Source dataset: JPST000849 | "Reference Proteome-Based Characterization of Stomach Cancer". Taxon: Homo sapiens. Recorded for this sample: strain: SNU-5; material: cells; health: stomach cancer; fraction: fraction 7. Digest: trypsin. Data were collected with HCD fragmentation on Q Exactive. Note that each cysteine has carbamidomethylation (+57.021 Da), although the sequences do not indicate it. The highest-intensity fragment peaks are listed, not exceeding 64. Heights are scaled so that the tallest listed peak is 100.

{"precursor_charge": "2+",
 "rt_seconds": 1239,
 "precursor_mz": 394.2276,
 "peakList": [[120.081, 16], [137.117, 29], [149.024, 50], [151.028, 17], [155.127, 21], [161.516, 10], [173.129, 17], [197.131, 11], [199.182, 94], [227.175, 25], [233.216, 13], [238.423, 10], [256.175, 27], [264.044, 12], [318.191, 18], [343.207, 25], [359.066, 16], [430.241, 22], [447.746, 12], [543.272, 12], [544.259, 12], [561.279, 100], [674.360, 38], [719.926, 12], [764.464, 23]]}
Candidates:
#1 LLMSSTK[+8.0142] (0.99)
PTMs: a heavy SILAC label on K7 | Chemical formula: C27[13C]6H62N6[15N]2O11S | Theoretical neutral mass: 786.4401 Da | Mass error: +0.7 ppm | Matched intensity: 61% | Cleavages seen: 6 of 6 | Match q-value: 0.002 | Source protein: Exosome complex component RRP46 (EXOSC5, Q9NQT4) | Location: 192-198 | Species: Homo sapiens | Neutral mass: 786.441 Da | Order not shown by the fragments: none
Identified fragments: 155.127: y1; 256.175: y2; 343.207: y3; 430.241: y4; 561.279: y5; 674.360: y6; 227.175: b2; 137.117: y1-18; 543.272: y5-18; 199.182: a2